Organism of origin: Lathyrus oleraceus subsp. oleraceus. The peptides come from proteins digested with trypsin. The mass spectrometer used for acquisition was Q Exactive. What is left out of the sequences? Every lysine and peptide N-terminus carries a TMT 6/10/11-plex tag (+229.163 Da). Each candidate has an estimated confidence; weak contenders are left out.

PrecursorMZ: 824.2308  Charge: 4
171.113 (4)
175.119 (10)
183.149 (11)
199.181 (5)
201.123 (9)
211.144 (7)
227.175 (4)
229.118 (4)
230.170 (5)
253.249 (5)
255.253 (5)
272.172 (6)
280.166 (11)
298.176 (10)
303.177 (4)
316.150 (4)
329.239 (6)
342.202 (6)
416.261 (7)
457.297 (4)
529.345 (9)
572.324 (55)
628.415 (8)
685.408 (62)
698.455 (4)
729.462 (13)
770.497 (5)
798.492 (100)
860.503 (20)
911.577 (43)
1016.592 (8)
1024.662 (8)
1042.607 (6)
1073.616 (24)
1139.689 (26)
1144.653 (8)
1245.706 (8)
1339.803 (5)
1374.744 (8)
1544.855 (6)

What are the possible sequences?
VQDLLLLDVTPLSLGLETAGGVMTVLIQR
How sure: 99%
Close rivals: none

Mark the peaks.
171.113 [int. LG] | 175.119 [y1] | 183.149 [int. PL-CO] | 199.181 [int. LL-CO] | 201.123 [int. VT] | 211.144 [int. PL] | 227.175 [int. LL] | 229.118 [int. DL] | 230.170 [tag ion] | 280.166 [int. VTP-H2O] | 298.176 [int. VTP] | 303.177 [y2] | 316.150 [int. DVT] | 329.239 [b1] | 342.202 [int. DLL] | 416.261 [y3] | 457.297 [b2] | 529.345 [y4] | 572.324 [b3] | 628.415 [y5] | 685.408 [b4] | 729.462 [y6] | 770.497 [a5] | 798.492 [b5] | 860.503 [y7] | 911.577 [b6] | 1016.592 [y9] | 1024.662 [b7] | 1073.616 [y10] | 1139.689 [b8] | 1144.653 [y11] | 1245.706 [y12] | 1339.803 [b10] | 1374.744 [y13] | 1544.855 [y15]

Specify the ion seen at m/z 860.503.
The m/z 860.503 peak is y7, meaning the last 7 residues (MTVLIQR), charge 1+.